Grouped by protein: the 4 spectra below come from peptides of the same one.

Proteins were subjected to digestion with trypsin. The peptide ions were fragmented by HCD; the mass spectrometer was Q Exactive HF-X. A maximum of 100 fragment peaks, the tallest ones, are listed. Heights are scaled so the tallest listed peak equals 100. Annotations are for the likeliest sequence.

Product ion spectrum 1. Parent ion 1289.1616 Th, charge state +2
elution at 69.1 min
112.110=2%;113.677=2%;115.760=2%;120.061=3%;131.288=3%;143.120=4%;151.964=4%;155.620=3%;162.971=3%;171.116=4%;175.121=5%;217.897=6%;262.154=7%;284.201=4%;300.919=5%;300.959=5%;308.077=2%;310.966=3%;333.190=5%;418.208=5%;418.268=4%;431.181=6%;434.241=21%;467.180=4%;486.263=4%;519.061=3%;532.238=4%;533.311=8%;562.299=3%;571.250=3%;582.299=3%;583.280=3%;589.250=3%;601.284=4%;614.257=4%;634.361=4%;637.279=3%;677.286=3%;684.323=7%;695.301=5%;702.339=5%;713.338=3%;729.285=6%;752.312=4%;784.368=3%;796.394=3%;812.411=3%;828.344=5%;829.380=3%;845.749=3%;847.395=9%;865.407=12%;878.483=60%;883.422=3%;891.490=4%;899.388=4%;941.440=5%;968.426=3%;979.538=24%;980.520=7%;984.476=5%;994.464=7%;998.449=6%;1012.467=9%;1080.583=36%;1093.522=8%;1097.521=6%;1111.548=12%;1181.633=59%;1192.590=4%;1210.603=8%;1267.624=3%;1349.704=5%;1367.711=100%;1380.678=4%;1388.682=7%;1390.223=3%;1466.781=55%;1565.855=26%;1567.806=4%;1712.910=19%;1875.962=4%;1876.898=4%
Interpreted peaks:
175.121  y1+ +R
262.154  y2+ +S
333.190  y3+ +A
434.241  y4+ +T
533.311  y5+ +V
634.361  y6+ +T
878.483  y8+ +PF
979.538  y9+ +T
1080.583  y10+ +T
1181.633  y11+ +T
1367.711  y12+ +W
1466.781  y13+ +V
1565.855  y14+ +V
1712.910  y15+ +F
171.116  b2+ +GI
284.201  b3+ +L
486.263  b5+ +DS
601.284  b6+ +D
702.339  b7+ +T
865.407  b8+ +Y
1012.467  b9+ +F
1111.548  b10+ +V
1210.603  b11+ +V
1349.704  y12-H2O+
583.280  b6-H2O+
684.323  b7-H2O+
847.395  b8-H2O+
994.464  b9-H2O+
1093.522  b10-H2O+
143.120  a2+
984.476  a9+
431.181  LDSD internal
467.180  SDTY internal
Peptide call: GILDSDTYFVVWTTTPFTVTASR
Posterior probability: 99%
Alternative assignments: n/a

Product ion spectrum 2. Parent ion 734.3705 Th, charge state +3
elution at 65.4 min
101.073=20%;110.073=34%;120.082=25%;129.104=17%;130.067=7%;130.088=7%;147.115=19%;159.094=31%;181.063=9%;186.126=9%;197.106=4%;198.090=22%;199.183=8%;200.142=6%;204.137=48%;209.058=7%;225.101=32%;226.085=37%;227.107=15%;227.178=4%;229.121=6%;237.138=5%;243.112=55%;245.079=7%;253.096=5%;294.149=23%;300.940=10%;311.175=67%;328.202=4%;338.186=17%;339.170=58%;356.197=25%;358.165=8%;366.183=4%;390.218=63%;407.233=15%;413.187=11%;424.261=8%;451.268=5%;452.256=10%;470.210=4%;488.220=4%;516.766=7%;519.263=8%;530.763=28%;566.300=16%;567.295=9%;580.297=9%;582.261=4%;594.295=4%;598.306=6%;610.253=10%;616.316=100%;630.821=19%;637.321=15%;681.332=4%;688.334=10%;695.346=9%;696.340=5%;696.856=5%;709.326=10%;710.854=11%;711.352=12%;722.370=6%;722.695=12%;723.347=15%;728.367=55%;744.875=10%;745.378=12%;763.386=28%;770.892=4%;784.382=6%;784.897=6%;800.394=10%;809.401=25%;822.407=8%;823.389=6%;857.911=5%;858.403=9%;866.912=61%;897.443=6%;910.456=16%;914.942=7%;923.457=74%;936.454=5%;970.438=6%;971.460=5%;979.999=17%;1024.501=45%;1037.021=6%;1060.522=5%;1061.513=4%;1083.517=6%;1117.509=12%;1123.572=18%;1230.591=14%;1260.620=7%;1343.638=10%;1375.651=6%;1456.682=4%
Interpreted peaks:
147.115  y1+ +K
204.137  y2+ +G
390.218  y3+ +W
519.263  y4+ +E
616.316  y5+ +P
763.386  y6+ +F
910.456  y7+ +F
1024.501  y8+ +N
1123.572  y9+ +V
1260.620  y10+ +H
630.821  y10++
1375.651  y11+ +D
688.334  y11++
744.875  y12++ +L
809.401  y13++ +E
866.912  y14++ +D
923.457  y15++ +L
979.999  y16++ +I
1037.021  y17++ +N
243.112  b2+ +QN
356.197  b3+ +I
129.104  y1-H2O+
130.088  y1-NH3+
186.126  y2-H2O+
598.306  y5-H2O+
745.378  y6-H2O+
800.394  y13-H2O++
857.911  y14-H2O++
858.403  y14-NH3++
914.942  y15-NH3++
225.101  b2-H2O+
226.085  b2-NH3+
338.186  b3-H2O+
339.170  b3-NH3+
451.268  b4-H2O+
452.256  b4-NH3+
566.300  b5-H2O+
695.346  b6-H2O+
1060.522  b9-H2O+
1061.513  b9-NH3+
530.763  b9-H2O++
580.297  b10-H2O++
637.321  b11-H2O++
710.854  b12-H2O++
711.352  b12-NH3++
897.443  b15-H2O++
101.073  a1+
328.202  a3+
728.367  prec-H2O+++
199.183  IL-CO internal
227.107  PE internal
227.178  IL internal
229.121  LD internal
237.138  HV internal
245.079  DE internal
253.096  DH internal
358.165  LDE internal
366.183  LDH internal
413.187  PEW internal
470.210  PEWG internal
110.073  H immonium
120.082  F immonium
159.094  W immonium
Peptide call: QNILDELDHVNFFPEWGK
Posterior probability: 99%
Alternative assignments: n/a

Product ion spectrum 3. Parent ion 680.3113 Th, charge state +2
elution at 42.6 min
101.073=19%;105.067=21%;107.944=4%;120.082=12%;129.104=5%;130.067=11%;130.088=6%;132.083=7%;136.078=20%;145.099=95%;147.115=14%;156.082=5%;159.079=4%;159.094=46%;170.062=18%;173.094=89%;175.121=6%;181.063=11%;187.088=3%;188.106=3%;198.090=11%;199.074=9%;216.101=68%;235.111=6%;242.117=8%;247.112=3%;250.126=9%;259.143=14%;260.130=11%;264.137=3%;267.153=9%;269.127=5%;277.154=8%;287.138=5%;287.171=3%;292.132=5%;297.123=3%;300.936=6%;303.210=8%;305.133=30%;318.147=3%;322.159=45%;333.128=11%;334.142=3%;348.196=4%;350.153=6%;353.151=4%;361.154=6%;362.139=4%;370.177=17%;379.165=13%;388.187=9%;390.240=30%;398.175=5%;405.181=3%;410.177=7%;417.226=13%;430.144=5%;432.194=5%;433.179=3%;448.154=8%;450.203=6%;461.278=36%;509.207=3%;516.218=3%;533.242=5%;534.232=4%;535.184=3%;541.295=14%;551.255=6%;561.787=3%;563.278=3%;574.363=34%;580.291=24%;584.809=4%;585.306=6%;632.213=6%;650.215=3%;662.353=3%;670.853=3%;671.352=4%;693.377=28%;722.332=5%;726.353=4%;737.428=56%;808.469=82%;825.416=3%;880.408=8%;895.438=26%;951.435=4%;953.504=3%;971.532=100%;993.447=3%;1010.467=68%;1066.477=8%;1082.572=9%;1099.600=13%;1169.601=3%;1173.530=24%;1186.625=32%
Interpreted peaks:
175.121  y1+ +R
417.226  y3+ +NQ
580.291  y4+ +Y
693.377  y5+ +L
895.438  y7+ +SD
1010.467  y8+ +D
1173.530  y9+ +Y
350.153  b2+ +WY
993.447  y8-NH3+
322.159  a2+
101.073  Q immonium
136.078  Y immonium
159.094  W immonium
Peptide call: WYDSDLYNQR
Posterior probability: 99%
Alternative assignments: n/a
Apparently also in the isolation window: TASQYAYLASGVK, 2+, precursor 679.86. Ions: y1+ 147.115, b2+ 173.094, b3+ 260.130, b4+ 388.187, y4+ 390.240, y5+ 461.278, b5+ 551.255, y6+ 574.363, y7+ 737.428, y8+ 808.469, y9+ 971.532, y11+ 1186.625

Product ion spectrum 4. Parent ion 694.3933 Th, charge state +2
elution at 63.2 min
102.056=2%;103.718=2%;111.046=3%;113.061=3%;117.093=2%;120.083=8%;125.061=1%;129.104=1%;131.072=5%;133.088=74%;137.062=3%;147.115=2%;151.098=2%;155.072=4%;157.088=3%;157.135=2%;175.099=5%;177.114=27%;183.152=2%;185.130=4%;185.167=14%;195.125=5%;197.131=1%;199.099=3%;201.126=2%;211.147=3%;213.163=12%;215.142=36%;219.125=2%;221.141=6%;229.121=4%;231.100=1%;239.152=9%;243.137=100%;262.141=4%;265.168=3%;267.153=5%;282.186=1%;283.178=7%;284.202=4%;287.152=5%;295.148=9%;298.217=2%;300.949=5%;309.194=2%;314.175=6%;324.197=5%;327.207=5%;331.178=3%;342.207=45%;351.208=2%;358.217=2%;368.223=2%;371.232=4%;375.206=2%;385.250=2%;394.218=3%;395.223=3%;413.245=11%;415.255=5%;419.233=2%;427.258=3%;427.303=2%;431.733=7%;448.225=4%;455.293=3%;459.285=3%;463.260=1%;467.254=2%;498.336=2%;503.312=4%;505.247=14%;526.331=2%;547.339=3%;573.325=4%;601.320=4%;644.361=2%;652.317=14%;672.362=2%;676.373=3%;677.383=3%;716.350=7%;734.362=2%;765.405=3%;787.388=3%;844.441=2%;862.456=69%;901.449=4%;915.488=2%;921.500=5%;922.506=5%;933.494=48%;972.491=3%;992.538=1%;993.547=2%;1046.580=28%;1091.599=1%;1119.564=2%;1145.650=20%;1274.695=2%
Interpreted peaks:
147.115  y1+ +K
262.141  y2+ +D
448.225  y3+ +W
505.247  y4+ +G
652.317  y5+ +F
765.405  y6+ +L
862.456  y7+ +P
431.733  y7++
933.494  y8+ +A
467.254  y8++
1046.580  y9+ +I
1145.650  y10+ +V
573.325  y10++
1274.695  y11+ +E
243.137  b2+ +LE
342.207  b3+ +V
455.293  b4+ +I
526.331  b5+ +A
129.104  y1-H2O+
844.441  y7-H2O+
915.488  y8-H2O+
324.197  b3-H2O+
215.142  a2+
498.336  a5+
157.135  IA-CO internal
183.152  PL-CO internal
185.130  IA internal
185.167  VI-CO internal
201.126  EV-CO internal
211.147  PL internal
213.163  VI internal
229.121  EV internal
282.186  IAP internal
284.202  VIA internal
358.217  PLF internal
413.245  EVIA internal
601.320  PLFGW internal
716.350  PLFGWD internal
102.056  E immonium
120.083  F immonium
Peptide call: LEVIAPLFGWDK
Posterior probability: 99%
Alternative assignments: n/a

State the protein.
Isoleucine--tRNA ligase (ileS, A0ABP2B3B0, Leuconostoc gasicomitatum).

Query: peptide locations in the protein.
WYDSDLYNQR (31-40), GILDSDTYFVVWTTTPFTVTASR (219-241), LEVIAPLFGWDK (270-281), QNILDELDHVNFFPEWGK (423-440).

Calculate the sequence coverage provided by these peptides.
Of the 930 residues in the protein, the peptides cover 63, or 7%.